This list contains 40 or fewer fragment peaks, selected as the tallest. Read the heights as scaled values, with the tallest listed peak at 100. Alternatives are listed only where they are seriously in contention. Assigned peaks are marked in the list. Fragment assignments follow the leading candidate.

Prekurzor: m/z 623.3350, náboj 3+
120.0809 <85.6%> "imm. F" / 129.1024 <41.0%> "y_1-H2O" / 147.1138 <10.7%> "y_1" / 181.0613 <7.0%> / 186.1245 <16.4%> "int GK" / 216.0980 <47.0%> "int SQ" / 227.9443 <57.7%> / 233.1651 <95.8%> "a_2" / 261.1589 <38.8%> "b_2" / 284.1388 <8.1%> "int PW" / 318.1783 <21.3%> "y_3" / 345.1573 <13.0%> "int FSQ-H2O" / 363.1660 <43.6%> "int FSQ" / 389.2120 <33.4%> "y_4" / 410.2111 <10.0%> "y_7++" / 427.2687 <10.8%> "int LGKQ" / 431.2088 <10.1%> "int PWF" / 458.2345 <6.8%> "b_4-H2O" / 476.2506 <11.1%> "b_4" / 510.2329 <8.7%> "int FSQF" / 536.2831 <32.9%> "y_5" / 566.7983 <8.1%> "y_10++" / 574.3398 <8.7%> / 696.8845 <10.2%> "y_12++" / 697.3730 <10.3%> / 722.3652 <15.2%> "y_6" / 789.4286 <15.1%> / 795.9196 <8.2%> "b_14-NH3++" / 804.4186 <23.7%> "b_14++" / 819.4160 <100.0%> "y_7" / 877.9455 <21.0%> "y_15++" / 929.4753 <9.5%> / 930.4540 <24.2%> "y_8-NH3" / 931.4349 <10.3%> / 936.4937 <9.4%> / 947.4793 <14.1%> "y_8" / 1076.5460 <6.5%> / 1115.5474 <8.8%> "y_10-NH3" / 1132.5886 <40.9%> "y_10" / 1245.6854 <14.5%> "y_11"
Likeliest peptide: LFSQFLGKQPWFAGNK
Confidence: 0.99
Could also be: none
PTMs: none
Calculated monoisotopic mass: 1866.9781 Da
Error: +2.7 ppm
Explained intensity: 86%
Bonds covered: 13 of 15
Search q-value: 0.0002
From protein: Glutathione S-transferase (LOC101705794, A0AAX6PK27)
Taxon: Heterocephalus glaber
Precursor neutral mass: 1866.983 Da
Residues whose order the peaks leave open: S3-Q4, G7-K8

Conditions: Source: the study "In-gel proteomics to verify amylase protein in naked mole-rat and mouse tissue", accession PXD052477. Species listed for the study: Mus musculus and Heterocephalus glaber. The study asks how naked mole-rat hearts handle glycogen under anoxia and whether amylase protein is present in naked mole-rat and mouse organs. Heart, liver and brain homogenates from both species were separated by SDS-PAGE, and bands in the expected amylase size ranges were excised and analysed by proteomics to verify amylase. The peptides result from digestion with trypsin. The measurements used Orbitrap Exploris 480 as the mass spectrometer and HCD for fragmentation.